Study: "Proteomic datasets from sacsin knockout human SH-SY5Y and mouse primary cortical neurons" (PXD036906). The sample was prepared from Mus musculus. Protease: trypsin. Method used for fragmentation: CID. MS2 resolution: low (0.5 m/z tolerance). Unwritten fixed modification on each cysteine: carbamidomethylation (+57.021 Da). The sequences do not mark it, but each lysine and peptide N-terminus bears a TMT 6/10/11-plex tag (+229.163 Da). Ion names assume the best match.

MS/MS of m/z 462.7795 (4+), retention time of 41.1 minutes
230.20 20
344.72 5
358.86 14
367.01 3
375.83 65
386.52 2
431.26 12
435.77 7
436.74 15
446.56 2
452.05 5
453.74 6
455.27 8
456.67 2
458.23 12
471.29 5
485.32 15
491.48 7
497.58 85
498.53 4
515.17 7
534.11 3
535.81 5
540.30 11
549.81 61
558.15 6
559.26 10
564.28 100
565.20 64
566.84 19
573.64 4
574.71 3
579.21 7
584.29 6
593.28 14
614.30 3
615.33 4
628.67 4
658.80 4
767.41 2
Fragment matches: 375.83 [y4++]; 566.84 [y8++]; 497.58 [y9+++ +K]; 358.86 [b2++ +EK]; 485.32 [b5++ +PGV]; 549.81 [b6++ +E]; 593.28 [b7++ +S]; 431.26 [y5-H2O++]; 458.23 [p-H2O++++]
Match: EKPGVESMRK
Match probability: 0.99
Calculated monoisotopic mass: 1847.0907 Da
Mass error: -1.0 ppm
Share of listed intensity explained: 47%
Cleavages seen: 5 of 9
Protein: Nck-associated protein 1 (Nckap1, P28660)
Protein's organism: Mus musculus
Measured neutral mass: 1847.089 Da